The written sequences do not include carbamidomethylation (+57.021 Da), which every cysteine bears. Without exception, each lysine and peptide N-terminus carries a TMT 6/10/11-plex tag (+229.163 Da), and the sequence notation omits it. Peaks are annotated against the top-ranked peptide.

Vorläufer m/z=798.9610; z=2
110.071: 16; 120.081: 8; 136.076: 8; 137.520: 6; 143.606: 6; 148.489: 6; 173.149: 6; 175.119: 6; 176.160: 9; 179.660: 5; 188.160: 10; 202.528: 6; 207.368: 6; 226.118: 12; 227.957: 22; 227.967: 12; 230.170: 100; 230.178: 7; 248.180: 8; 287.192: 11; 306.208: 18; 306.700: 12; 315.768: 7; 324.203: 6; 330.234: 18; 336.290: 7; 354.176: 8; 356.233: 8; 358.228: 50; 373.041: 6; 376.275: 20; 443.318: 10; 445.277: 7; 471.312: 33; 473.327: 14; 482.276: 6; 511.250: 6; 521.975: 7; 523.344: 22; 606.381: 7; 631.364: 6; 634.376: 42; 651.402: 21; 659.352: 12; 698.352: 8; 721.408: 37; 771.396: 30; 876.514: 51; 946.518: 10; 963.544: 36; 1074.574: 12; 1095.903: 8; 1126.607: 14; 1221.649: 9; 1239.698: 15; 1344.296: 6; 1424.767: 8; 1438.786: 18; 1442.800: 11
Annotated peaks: 376.275: y_1+ +K, 523.344: y_2+ +F, 651.402: y_3+ +Q, 876.514: y_5+ +PQ, 963.544: y_6+ +S, 482.276: y_6++, 1126.607: y_7+ +Y, 1239.698: y_8+ +L, 358.228: b_1+ +Q, 471.312: b_2+ +L, 634.376: b_3+ +Y, 721.408: b_4+ +S, 946.518: b_6+ +PQ, 1074.574: b_7+ +Q, 1221.649: b_8+ +F, 330.234: a_1+, 443.318: a_2+, 606.381: a_3+, 226.118: int. PQ, 354.176: int. PQQ, 120.081: immonium F, 136.076: immonium Y, 230.170: intact tag
Rank 1: QLYSPQQFK
Estimated probability: 0.99
Close rivals: none found
Molecular formula: C69[13C]8H119N15[15N]2O19
Matched intensity: 61%
Cleavages seen: 7 of 8
Source protein: Activator 1 subunit 5 (RfC3, Q9VKW3)
Protein positions: 67-75
Organism: Drosophila melanogaster
Measured neutral mass: 1595.907 Da

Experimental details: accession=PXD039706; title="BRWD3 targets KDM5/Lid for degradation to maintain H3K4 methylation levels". The biological material was derived from Drosophila melanogaster. Conditions of this sample: material: embryos; time: 18-24 h after egg laying; extract: anti-HA immunoprecipitation; mixed conditions: BRWD3-HA IP and Oregon-R control IP, 3 replicates each. Digestion: trypsin. Fragmentation by HCD; spectra measured on Orbitrap Fusion.